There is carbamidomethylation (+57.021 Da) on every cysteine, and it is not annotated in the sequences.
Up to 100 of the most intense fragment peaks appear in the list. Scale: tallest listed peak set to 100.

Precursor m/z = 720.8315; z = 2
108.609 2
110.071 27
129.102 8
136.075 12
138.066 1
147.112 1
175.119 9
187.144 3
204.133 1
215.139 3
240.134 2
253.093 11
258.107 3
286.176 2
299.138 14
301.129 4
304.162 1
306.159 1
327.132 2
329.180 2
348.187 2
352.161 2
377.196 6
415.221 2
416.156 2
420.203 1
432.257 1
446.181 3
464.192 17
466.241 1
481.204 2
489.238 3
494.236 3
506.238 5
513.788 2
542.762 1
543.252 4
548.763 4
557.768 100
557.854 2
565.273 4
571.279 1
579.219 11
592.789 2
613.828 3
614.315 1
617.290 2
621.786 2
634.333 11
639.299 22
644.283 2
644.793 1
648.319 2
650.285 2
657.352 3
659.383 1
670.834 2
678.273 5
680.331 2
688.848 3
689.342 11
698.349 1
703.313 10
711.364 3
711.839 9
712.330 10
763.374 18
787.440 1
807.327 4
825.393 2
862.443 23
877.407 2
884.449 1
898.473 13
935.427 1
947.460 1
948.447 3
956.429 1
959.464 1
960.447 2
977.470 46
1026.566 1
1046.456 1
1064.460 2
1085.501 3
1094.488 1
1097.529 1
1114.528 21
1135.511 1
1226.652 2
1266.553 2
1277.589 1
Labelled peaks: {"175.119": "y1", "306.159": "y2", "377.196": "y3", "506.238": "y4", "634.333": "y5", "763.374": "y6", "862.443": "y7", "977.470": "y8", "489.238": "y8++", "1114.528": "y9", "557.768": "y9++", "1277.589": "y10", "639.299": "y10++", "327.132": "b2", "464.192": "b3", "579.219": "b4", "807.327": "b6", "935.427": "b7", "1064.460": "b8", "1135.511": "b9", "1266.553": "b10", "959.464": "y8-H2O", "960.447": "y8-NH3", "548.763": "y9-H2O++", "446.181": "b3-H2O", "1046.456": "b8-H2O", "299.138": "a2", "253.093": "int(HD)", "301.129": "int(YH)", "329.180": "int(KEA)", "352.161": "int(HDV)", "416.156": "int(YHD)", "481.204": "int(HDVE)", "110.071": "imm H", "136.075": "imm Y"}
Suggested sequence: YYHDVEKEAMR
Certainty: 99%
Matched intensity: 71%
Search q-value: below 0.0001
Order not fixed by the main ion series: none

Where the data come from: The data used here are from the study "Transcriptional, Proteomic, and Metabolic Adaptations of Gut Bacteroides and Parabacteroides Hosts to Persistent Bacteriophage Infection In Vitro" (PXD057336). The digest was prepared with trypsin. MS2 spectra: HCD, acquired on Orbitrap Exploris 480.